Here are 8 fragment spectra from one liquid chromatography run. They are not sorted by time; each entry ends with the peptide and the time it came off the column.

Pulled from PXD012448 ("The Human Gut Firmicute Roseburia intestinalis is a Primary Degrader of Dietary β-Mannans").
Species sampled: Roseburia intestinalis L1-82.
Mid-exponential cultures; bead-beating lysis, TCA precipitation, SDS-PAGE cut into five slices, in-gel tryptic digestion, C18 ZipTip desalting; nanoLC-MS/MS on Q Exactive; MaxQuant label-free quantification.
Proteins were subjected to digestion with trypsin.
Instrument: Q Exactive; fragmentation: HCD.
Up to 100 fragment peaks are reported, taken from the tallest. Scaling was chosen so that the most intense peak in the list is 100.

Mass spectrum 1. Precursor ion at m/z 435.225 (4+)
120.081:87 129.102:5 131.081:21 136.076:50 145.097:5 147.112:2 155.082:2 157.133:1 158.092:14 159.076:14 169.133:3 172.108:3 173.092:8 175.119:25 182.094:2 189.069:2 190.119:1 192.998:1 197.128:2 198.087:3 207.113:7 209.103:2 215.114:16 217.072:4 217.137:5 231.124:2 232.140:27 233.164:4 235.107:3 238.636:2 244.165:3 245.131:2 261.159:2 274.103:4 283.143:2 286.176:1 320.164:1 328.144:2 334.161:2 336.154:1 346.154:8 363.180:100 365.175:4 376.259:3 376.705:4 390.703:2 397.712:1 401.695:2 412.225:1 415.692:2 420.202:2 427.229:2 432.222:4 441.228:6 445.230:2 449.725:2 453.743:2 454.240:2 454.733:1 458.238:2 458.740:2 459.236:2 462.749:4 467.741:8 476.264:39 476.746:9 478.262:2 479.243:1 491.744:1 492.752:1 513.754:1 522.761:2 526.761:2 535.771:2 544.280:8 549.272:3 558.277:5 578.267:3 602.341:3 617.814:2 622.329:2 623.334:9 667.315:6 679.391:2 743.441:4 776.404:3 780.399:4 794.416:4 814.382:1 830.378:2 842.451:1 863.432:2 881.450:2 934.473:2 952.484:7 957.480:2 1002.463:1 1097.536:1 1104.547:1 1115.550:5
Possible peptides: {"SADGKHAITAYFIMGR": "near certain"}
Ion assignments:
mz,ion
175.119,y1
232.140,y2
363.180,y3
182.094,y3++
476.264,y4
238.636,y4++
623.334,y5
427.229,y11+++
159.076,b2
274.103,b3
667.315,b7
334.161,b7++
780.399,b8
390.703,b8++
881.450,b9
441.228,b9++
952.484,b10
476.746,b10++
1115.550,b11
558.277,b11++
459.236,b13+++
158.092,y1-NH3
215.114,y2-NH3
346.154,y3-NH3
578.267,b6-H2O
863.432,b9-H2O
432.222,b9-H2O++
934.473,b10-H2O
467.741,b10-H2O++
1097.536,b11-H2O
549.272,b11-H2O++
131.081,a2
145.097,TA-CO internal
155.082,TA-H2O internal
173.092,TA internal
189.069,MG internal
207.113,AY-CO internal
209.103,HA internal
217.137,IM-CO internal
233.164,FI-CO internal
235.107,AY internal
245.131,IM internal
261.159,FI internal
286.176,AIT internal
336.154,TAY internal
120.081,imm(F)
136.076,imm(Y)
Eluted at 27.6 min

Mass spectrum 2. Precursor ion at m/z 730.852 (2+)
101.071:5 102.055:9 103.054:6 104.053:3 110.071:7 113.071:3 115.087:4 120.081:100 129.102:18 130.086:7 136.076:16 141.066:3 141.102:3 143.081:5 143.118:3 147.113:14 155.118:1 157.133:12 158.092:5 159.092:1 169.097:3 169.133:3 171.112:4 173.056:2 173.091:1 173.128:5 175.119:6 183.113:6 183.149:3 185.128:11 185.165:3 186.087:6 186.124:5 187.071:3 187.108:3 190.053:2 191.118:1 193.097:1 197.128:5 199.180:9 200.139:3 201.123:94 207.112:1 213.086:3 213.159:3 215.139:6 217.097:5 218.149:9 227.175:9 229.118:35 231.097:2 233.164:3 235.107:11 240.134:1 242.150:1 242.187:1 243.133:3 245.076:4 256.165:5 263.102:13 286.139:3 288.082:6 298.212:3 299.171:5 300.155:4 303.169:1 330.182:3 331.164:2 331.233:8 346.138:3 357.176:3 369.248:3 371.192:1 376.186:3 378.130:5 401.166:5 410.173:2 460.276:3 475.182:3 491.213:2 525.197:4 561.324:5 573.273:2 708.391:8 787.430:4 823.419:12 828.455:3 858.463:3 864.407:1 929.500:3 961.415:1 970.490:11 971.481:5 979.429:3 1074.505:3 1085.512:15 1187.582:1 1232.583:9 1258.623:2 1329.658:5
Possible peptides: {"DLFDFDFTELAK": "near certain"}
Ion assignments:
mz,ion
147.113,y1
218.149,y2
331.233,y3
460.276,y4
561.324,y5
708.391,y6
823.419,y7
970.490,y8
1085.512,y9
1232.583,y10
229.118,b2
376.186,b3
491.213,b4
129.102,y1-H2O
130.086,y1-NH3
200.139,y2-H2O
201.123,a2
157.133,LA-CO internal
185.128,LA internal
213.086,TE-H2O internal
215.139,EL-CO internal
231.097,TE internal
235.107,FD-CO internal
243.133,EL internal
263.102,FD internal
378.130,DFD internal
410.173,FDF internal
525.197,FDFD internal
102.055,imm(E)
120.081,imm(F)
Eluted at 69.7 min

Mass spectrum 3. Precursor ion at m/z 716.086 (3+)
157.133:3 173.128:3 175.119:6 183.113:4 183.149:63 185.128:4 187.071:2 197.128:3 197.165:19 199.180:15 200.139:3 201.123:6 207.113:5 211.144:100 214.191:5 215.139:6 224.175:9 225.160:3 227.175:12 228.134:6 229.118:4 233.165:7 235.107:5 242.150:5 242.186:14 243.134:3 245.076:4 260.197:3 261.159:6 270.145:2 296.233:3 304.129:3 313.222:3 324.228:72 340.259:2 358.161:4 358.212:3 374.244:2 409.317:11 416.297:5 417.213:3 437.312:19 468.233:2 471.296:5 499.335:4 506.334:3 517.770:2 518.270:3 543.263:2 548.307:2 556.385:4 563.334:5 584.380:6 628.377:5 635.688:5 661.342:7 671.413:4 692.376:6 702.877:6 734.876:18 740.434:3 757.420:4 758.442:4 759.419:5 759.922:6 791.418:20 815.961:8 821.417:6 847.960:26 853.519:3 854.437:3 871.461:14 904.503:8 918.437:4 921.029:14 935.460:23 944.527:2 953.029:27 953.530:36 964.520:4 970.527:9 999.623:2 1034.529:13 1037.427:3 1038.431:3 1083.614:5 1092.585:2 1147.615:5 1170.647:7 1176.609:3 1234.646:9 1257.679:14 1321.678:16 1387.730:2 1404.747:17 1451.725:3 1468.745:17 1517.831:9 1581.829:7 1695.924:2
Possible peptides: {"KIPLIIFSSLVNEEM[+15.9949]RIK": "near certain"}
Ion assignments:
mz,ion
260.197,y2
416.297,y3
563.334,y4
692.376,y5
821.417,y6
935.460,y7
468.233,y7++
1034.529,y8
517.770,y8++
1147.615,y9
1234.646,y10
1321.678,y11
661.342,y11++
1468.745,y12
734.876,y12++
1581.829,y13
791.418,y13++
847.960,y14++
904.503,y15++
953.029,y16++
635.688,y16+++
242.186,b2
999.623,b9
200.139,y3-NH3++
499.335,y4-CH4SO
628.377,y5-CH4SO
757.420,y6-CH4SO
871.461,y7-CH4SO
918.437,y7-NH3
970.527,y8-CH4SO
1083.614,y9-CH4SO
1170.647,y10-CH4SO
1257.679,y11-CH4SO
1404.747,y12-CH4SO
1451.725,y12-NH3
702.877,y12-CH4SO++
1517.831,y13-CH4SO
759.419,y13-CH4SO++
815.961,y14-CH4SO++
921.029,y16-CH4SO++
224.175,b2-H2O
225.160,b2-NH3
214.191,a2
324.228,IPL internal
340.259,LII internal
374.244,IIF internal
437.312,IPLI internal
584.380,PLIIF internal
671.413,PLIIFS internal
518.270,y8++ isotope
759.922,y13-CH4SO++ isotope
953.530,y16++ isotope
Eluted at 44.4 min

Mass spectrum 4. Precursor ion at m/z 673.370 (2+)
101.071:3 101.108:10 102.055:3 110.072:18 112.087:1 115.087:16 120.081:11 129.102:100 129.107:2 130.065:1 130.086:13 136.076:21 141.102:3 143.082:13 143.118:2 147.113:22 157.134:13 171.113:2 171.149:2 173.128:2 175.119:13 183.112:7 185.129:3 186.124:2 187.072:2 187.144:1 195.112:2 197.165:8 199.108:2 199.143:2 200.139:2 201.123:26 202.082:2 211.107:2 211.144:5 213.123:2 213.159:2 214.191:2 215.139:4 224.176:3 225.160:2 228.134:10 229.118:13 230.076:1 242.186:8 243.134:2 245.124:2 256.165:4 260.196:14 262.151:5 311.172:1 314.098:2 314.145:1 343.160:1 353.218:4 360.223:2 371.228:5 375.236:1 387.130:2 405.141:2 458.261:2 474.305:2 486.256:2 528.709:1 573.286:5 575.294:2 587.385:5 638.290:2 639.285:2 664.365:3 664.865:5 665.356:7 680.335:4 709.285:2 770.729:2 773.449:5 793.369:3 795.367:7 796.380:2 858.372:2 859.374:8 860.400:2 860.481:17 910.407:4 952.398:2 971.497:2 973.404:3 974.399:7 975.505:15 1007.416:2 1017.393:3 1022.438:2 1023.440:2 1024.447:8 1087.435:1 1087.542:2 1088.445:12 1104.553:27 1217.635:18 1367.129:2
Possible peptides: {"KLEDSGEIVISR": "near certain"}
Ion assignments:
mz,ion
175.119,y1
262.151,y2
375.236,y3
474.305,y4
587.385,y5
773.449,y7
860.481,y8
975.505,y9
1104.553,y10
1217.635,y11
242.186,b2
371.228,b3
486.256,b4
573.286,b5
971.497,b9
245.124,y2-NH3
224.176,b2-H2O
225.160,b2-NH3
353.218,b3-H2O
101.108,a1
214.191,a2
458.261,a4
664.365,p-H2O++
102.055,imm(E)
112.087,imm(R-NH3)
Eluted at 19.0 min

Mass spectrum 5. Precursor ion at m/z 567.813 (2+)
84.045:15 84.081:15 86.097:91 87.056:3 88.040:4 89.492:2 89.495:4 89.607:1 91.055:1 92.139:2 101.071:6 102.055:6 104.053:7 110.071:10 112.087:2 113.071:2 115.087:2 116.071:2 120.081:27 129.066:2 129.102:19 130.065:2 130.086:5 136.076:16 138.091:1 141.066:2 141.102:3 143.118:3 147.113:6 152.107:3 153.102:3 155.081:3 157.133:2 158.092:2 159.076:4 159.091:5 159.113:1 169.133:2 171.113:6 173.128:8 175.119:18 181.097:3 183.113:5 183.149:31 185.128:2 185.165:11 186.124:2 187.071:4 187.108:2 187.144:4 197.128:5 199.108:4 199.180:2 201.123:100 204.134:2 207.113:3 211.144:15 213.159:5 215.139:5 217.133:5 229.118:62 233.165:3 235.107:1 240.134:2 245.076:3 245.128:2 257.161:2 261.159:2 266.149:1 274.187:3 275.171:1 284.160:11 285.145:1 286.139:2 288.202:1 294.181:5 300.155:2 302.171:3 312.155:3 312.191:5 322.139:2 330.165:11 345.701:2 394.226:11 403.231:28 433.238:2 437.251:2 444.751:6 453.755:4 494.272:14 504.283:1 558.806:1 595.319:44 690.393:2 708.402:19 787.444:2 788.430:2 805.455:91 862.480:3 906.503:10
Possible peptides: {"DLTPLTGYVR": "near certain"}
Ion assignments:
mz,ion
175.119,y1
274.187,y2
437.251,y3
494.272,y4
595.319,y5
708.402,y6
805.455,y7
403.231,y7++
906.503,y8
453.755,y8++
229.118,b2
330.165,b3
158.092,y1-NH3
257.161,y2-NH3
690.393,y6-H2O
345.701,y6-H2O++
787.444,y7-H2O
788.430,y7-NH3
394.226,y7-H2O++
444.751,y8-H2O++
312.155,b3-H2O
88.040,a1
201.123,a2
302.171,a3
558.806,p-H2O++
141.066,TG-H2O internal
159.076,TG internal
171.113,TP-CO internal
181.097,TP-H2O internal
183.149,PL-CO internal
187.144,LT-CO internal
197.128,LT-H2O internal
199.108,TP internal
211.144,PL internal
215.139,LT internal
294.181,LTP-H2O internal
312.191,LTP internal
322.139,TGY internal
86.097,imm(L/I)
112.087,imm(R-NH3)
136.076,imm(Y)
Eluted at 37.2 min

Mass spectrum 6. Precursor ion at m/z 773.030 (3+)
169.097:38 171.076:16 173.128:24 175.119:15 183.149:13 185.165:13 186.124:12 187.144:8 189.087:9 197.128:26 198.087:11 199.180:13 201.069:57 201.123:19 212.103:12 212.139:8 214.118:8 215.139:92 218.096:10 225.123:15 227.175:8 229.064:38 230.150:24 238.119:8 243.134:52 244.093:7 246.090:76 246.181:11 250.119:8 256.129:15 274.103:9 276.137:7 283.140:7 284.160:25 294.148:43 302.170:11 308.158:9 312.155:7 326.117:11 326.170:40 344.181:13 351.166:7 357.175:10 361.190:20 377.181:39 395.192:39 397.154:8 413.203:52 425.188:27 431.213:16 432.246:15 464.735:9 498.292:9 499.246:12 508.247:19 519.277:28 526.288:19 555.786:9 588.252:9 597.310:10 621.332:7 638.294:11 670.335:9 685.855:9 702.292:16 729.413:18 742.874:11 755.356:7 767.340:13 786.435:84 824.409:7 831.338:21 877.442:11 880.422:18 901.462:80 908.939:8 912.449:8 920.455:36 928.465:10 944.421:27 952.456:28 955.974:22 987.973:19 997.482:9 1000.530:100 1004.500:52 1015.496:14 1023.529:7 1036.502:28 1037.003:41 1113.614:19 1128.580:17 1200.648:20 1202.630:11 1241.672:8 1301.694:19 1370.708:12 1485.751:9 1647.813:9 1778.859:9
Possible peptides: {"MNPASANRPAYSILENYMM[+15.9949]K": "near certain"}
Ion assignments:
mz,ion
294.148,y2
425.188,y3
588.252,y4
702.292,y5
831.338,y6
944.421,y7
908.939,y15++
952.456,y16++
987.973,y17++
1036.502,y18++
246.090,b2
230.150,y2-CH4SO
276.137,y2-H2O
361.190,y3-CH4SO
638.294,y5-CH4SO
767.340,y6-CH4SO
880.422,y7-CH4SO
920.455,y16-CH4SO++
955.974,y17-CH4SO++
1004.500,y18-CH4SO++
229.064,b2-NH3
326.117,b3-NH3
397.154,b4-NH3
218.096,a2
1037.003,y18++ isotope
Eluted at 36.3 min

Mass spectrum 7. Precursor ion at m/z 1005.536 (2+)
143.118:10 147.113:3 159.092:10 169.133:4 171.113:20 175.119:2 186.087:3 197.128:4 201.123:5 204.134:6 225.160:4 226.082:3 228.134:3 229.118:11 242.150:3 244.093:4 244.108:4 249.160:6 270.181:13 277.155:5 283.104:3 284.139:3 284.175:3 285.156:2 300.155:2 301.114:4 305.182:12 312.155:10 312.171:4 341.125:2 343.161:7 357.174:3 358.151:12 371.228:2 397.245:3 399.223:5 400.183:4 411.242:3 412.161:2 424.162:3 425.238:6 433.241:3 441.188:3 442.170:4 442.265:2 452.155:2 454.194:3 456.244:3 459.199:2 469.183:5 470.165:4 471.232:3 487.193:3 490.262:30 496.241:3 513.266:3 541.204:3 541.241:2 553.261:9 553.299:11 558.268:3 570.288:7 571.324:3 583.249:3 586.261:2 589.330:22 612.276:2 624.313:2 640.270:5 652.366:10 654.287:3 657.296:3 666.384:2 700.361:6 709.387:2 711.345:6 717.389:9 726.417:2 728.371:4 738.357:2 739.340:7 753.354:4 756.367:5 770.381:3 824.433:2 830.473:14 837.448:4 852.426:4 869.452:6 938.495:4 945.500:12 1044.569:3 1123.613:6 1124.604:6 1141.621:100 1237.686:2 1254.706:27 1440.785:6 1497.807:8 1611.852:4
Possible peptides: {"AVVENGWLPVDLQVGQTGK": "near certain"}
Ion assignments:
mz,ion
147.113,y1
204.134,y2
305.182,y3
433.241,y4
490.262,y5
589.330,y6
717.389,y7
830.473,y8
945.500,y9
1044.569,y10
1141.621,y11
1254.706,y12
1440.785,y13
1497.807,y14
1611.852,y15
171.113,b2
270.181,b3
399.223,b4
513.266,b5
570.288,b6
756.367,b7
869.452,b8
700.361,y7-NH3
1123.613,y11-H2O
1124.604,y11-NH3
1237.686,y12-NH3
496.241,b5-NH3
553.261,b6-NH3
738.357,b7-H2O
739.340,b7-NH3
852.426,b8-NH3
143.118,a2
371.228,a4
728.371,a7
169.133,PV-CO internal
186.087,GQ internal
197.128,PV internal
201.123,VE-CO internal
226.082,EN-H2O internal
228.134,QV internal
229.118,VE internal
242.150,LQ internal
244.093,EN internal
244.108,GW internal
283.104,ENG-H2O internal
285.156,QVG internal
301.114,ENG internal
312.155,PVD internal
343.161,VEN internal
357.174,DLQ internal
358.151,NGW internal
400.183,VENG internal
425.238,LPVD internal
456.244,VDLQ internal
471.232,NGWL internal
487.193,ENGW internal
553.299,PVDLQ internal
652.366,PVDLQV internal
159.092,imm(W)
Eluted at 49.4 min

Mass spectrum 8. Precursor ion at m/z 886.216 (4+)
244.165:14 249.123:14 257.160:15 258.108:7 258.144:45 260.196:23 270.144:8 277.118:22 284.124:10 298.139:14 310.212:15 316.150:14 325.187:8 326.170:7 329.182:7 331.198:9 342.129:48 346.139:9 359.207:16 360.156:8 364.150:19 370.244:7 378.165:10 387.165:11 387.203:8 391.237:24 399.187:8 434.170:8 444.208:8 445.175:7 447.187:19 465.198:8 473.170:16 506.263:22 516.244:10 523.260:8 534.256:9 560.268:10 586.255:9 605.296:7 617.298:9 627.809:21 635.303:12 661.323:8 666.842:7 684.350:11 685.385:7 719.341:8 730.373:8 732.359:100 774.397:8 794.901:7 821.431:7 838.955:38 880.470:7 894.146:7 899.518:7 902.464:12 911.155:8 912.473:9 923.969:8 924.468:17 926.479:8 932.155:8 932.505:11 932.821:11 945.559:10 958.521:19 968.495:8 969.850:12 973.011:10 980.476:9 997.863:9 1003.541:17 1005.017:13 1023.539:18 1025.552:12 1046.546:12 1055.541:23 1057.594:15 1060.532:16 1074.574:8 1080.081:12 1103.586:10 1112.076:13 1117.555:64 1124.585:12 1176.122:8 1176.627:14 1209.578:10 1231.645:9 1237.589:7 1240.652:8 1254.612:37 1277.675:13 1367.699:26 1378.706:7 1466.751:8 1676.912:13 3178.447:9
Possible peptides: {"GLSFETLDSIQKLTGQM[+15.9949]PLVLHGGTGIPEDMIK": "near certain"}
Ion assignments:
mz,ion
260.196,y2
391.237,y3
506.263,y4
732.359,y6
902.464,y8
1060.532,y10
1117.555,y11
1254.612,y12
627.809,y12++
1367.699,y13
684.350,y13++
1676.912,y16
838.955,y16++
912.473,y17++
1005.017,y19++
1055.541,y20++
1112.076,y21++
1176.122,y22++
932.155,y26+++
1003.541,y28+++
1046.546,y29+++
1124.585,y31+++
258.144,b3
534.256,b5
635.303,b6
969.850,b28+++
1237.589,y12-NH3
880.470,y17-CH4SO++
973.011,y19-CH4SO++
1023.539,y20-CH4SO++
1080.081,y21-CH4SO++
1231.645,y23-NH3++
387.203,b4-H2O
516.244,b5-H2O
617.298,b6-H2O
730.373,b7-H2O
924.468,b17-H2O++
249.123,FE-CO internal
257.160,QK internal
277.118,FE internal
298.139,LDS-H2O internal
310.212,PLV internal
316.150,LDS internal
329.182,SIQ internal
342.129,PED internal
346.139,SFE-H2O internal
360.156,DMI internal
364.150,SFE internal
370.244,IQK internal
378.165,FET internal
434.170,TGQM[+15.9949] internal
444.208,DSIQ internal
465.198,SFET internal
473.170,PEDM internal
586.255,PEDMI internal
1176.627,y22++ isotope
Eluted at 53.6 min